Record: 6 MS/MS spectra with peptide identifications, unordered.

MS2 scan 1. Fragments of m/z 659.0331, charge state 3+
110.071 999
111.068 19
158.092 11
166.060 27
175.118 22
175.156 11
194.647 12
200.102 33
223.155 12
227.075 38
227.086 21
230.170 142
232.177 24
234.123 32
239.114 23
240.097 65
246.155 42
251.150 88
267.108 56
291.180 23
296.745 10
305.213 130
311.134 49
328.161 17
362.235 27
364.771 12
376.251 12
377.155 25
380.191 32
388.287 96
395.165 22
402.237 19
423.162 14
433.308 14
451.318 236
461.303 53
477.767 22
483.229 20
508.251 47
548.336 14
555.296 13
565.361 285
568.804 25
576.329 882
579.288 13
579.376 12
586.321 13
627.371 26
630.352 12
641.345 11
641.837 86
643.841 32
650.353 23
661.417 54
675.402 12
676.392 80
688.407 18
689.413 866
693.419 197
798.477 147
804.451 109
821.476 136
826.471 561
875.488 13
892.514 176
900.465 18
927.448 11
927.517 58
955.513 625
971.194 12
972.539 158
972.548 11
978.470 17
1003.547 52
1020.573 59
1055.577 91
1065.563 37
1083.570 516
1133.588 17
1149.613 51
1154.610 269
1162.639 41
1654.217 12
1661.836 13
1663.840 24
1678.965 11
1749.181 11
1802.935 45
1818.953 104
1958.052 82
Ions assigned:
- 451.318: y1 +K[TMTpro]
- 565.361: y2 +N
- 693.419: y3 +Q
- 821.476: y4 +Q
- 892.514: y5 +A
- 1020.573: y6 +Q
- 1149.613: y7 +E
- 643.841: y8^2 +H
- 362.235: b1 +[TMTpro]-G
- 461.303: b2 +V
- 576.329: b3 +D
- 689.413: b4 +L
- 826.471: b5 +H
- 955.513: b6 +E
- 1083.570: b7 +Q
- 1154.610: b8 +A
- 641.837: b9^2 +Q
- 676.392: y3-NH3
- 804.451: y4-NH3
- 875.488: y5-NH3
- 1003.547: y6-NH3
- 1065.563: b7-H2O
- 568.804: b8-H2O^2
- 433.308: a2
- 548.336: a3
- 661.417: a4
- 798.477: a5
- 927.517: a6
- 1055.577: a7
- 200.102: QA internal
- 223.155: LH-CO internal
- 239.114: HE-CO internal
- 251.150: LH internal
- 267.108: HE internal
- 328.161: QAQ internal
- 377.155: HEQ-H2O internal
- 380.191: LHE internal
- 395.165: HEQ internal
- 508.251: LHEQ internal
- 110.071: imm(H)
- 305.213: cleaved tag
Best match: [TMTpro]-GVDLHEQAQQNK[TMTpro]
Posterior probability: 99%

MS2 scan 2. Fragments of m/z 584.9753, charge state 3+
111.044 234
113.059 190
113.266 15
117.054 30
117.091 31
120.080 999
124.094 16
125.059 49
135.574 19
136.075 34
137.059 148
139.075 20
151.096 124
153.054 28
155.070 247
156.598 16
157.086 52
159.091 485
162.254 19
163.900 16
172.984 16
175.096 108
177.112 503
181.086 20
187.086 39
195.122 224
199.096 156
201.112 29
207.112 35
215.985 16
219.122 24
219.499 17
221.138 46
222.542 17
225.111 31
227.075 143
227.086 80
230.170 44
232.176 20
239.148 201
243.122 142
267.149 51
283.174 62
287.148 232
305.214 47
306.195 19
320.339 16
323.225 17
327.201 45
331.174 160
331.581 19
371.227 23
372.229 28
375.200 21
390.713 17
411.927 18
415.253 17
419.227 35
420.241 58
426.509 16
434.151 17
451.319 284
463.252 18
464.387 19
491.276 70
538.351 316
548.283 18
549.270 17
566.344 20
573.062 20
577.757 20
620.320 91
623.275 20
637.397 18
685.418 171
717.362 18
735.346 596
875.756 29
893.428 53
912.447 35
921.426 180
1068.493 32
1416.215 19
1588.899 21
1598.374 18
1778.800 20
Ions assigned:
- 451.319: y1 +K[TMTpro]
- 538.351: y2 +S
- 685.418: y3 +F
- 420.241: b1 +[TMTpro]-D
- 491.276: b2 +A
- 620.320: b3 +E
- 735.346: b4 +D
- 921.426: b5 +W
- 1068.493: b6 +F
- 893.428: a5
- 120.080: imm(F)
- 159.091: imm(W)
- 305.214: cleaved tag
Best match: [TMTpro]-DAEDWFFSK[TMTpro]
Posterior probability: 99%

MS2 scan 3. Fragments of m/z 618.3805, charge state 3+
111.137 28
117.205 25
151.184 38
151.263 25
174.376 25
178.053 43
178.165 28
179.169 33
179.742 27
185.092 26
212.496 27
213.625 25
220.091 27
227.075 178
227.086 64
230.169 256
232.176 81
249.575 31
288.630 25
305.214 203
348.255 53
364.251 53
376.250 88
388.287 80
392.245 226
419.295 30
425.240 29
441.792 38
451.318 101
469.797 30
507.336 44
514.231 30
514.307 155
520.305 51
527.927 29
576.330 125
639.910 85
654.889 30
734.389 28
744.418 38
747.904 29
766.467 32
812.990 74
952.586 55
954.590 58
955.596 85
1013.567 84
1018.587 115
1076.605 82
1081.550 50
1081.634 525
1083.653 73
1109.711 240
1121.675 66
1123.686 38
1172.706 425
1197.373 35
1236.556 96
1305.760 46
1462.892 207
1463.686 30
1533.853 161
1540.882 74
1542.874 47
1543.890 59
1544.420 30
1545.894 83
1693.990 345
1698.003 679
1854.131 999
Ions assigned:
- 451.318: y1 +K[TMTpro]
- 1109.711: y4 +PEK[TMTpro]
- 392.245: b1 +[TMTpro]-S
- 576.330: b3 +PS
- 744.418: b5 +PA
- 364.251: a1
- 305.214: cleaved tag
Best match: [TMTpro]-SPSPAPEK[TMTpro]K[TMTpro]
Posterior probability: 90%

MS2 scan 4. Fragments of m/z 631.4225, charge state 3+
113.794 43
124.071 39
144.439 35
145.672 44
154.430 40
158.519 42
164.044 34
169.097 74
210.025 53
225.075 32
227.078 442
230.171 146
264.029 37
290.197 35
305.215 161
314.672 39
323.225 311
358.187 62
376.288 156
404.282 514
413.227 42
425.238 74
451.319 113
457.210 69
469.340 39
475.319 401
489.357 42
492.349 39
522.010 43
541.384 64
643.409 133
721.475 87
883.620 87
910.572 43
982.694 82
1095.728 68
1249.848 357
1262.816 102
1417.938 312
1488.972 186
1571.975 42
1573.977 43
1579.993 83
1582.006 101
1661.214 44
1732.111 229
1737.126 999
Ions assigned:
- 451.319: y1 +K[TMTpro]
- 883.620: y2 +K[TMTpro]
- 982.694: y3 +V
- 541.384: y4^2 +V
- 1249.848: y6 +PA
- 1417.938: y8 +PA
- 1488.972: y9 +A
- 404.282: b1 +[TMTpro]-V
- 475.319: b2 +A
- 643.409: b4 +PA
- 910.572: b7 +PAV
- 721.475: b9^2 +VK[TMTpro]
- 376.288: a1
- 169.097: AP internal
- 305.215: cleaved tag
Best match: [TMTpro]-VAPAPAVVK[TMTpro]K[TMTpro]
Posterior probability: 99%

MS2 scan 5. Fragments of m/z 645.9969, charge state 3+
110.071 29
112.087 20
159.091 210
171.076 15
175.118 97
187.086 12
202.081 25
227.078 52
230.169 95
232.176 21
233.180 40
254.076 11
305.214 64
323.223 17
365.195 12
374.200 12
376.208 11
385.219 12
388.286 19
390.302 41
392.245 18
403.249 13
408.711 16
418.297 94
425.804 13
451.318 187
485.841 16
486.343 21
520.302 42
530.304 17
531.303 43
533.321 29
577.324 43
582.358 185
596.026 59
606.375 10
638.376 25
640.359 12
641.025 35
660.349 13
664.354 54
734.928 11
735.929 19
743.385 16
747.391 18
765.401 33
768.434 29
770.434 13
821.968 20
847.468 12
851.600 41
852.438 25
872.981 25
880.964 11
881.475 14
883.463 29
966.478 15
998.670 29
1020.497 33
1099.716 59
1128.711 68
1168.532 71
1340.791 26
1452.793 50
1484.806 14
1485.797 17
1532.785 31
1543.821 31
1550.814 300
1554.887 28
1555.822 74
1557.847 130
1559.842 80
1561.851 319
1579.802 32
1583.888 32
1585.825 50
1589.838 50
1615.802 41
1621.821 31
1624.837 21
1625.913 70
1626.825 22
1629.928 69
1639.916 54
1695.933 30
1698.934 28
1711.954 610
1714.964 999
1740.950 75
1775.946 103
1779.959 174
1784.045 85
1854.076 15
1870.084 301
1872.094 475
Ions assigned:
- 451.318: y1 +K[TMTpro]
- 582.358: y2 +M
- 768.434: y3 +W
- 883.463: y4 +D
- 392.245: b1 +[TMTpro]-S
- 520.302: b2 +Q
- 577.324: b3 +G
- 664.354: b4 +S
- 765.401: b5 +T
- 852.438: b6 +S
- 966.478: b7 +N
- 1168.532: b9 +SD
- 376.208: y3-NH3^2
- 747.391: b5-H2O
- 159.091: imm(W)
- 305.214: cleaved tag
Best match: [TMTpro]-SQGSTSNSDWMK[TMTpro]
Posterior probability: 90%

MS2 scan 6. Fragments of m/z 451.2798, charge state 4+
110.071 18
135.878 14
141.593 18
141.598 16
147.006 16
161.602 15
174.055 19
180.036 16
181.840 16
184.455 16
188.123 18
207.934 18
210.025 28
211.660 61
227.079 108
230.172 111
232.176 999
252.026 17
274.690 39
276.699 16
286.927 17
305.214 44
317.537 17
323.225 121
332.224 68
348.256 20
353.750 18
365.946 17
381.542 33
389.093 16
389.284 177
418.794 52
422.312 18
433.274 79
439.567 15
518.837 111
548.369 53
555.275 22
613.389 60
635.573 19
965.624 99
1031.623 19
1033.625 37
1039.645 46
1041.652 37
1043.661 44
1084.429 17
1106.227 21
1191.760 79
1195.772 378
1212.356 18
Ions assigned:
- 548.369: y2 +PK[TMTpro]
- 274.690: y2^2
- 418.794: b2^2 +[TMTpro]-VK[TMTpro]
- 965.624: b3 +E
- 518.837: b4^2 +A
- 305.214: cleaved tag
Best match: [TMTpro]-VK[TMTpro]EAM[Oxidation]APK[TMTpro]
Posterior probability: 90%

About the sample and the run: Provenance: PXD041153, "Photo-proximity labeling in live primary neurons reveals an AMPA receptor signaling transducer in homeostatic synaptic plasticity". This sample is of Rattus norvegicus origin. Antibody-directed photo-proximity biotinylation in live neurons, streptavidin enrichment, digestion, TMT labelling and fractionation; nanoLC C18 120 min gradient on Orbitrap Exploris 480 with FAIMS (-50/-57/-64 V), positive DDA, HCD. The enzyme used for digestion was trypsin. The mass spectrometer was Orbitrap Exploris 480. Fragments with a clear isotope pattern were recalculated as singly charged ions.